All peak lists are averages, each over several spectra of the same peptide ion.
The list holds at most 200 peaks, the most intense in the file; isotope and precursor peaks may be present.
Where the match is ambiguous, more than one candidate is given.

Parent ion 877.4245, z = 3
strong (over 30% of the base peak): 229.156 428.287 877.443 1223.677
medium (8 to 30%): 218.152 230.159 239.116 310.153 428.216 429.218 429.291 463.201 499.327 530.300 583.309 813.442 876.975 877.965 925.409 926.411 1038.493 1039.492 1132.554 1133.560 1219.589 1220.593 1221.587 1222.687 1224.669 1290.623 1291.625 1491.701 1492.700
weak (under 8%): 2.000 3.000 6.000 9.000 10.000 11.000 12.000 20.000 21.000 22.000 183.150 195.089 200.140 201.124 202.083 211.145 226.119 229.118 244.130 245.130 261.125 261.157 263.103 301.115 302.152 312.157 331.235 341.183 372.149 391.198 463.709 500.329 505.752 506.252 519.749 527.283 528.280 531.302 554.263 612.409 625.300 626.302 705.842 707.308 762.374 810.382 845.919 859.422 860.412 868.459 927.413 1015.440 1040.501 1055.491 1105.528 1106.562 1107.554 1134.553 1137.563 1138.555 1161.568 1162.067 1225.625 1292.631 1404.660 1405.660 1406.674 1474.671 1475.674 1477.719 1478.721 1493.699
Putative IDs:
- FDKYAGQDIVSNASCTTNCLAPLAK [99%]
Modifications: none
Cleavages seen: 14 of 24
Protein match: Glyceraldehyde-3-phosphate dehydrogenase A (gapA, P0A9B2)
Position in protein: 136-160
Protein's organism: Escherichia coli
Residues the ladder does not order: F1-D2, G6-Q7, N12-C19, A24-K25
Fragment assignments:
200.14  y2-H2O
201.12  y2-NH3
218.15  y2
263.10  b2
301.12  int(GQD)
331.24  y3
372.15  int(AGQD)
391.20  b3
428.29  y4
429.29  y4 13C
499.33  y5
500.33  y5 13C
519.75  b9++
554.26  b4
612.41  y6
625.30  b5
626.30  b5 13C
810.38  b7
925.41  b8
926.41  b8 13C
927.41  b8 13C2
1038.49  b9
1039.49  b9 13C
1040.50  b9 13C2
1137.56  b10
1138.56  b10 13C
1406.67  y14

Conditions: Species: Escherichia coli. Fragmentation technique: HCD.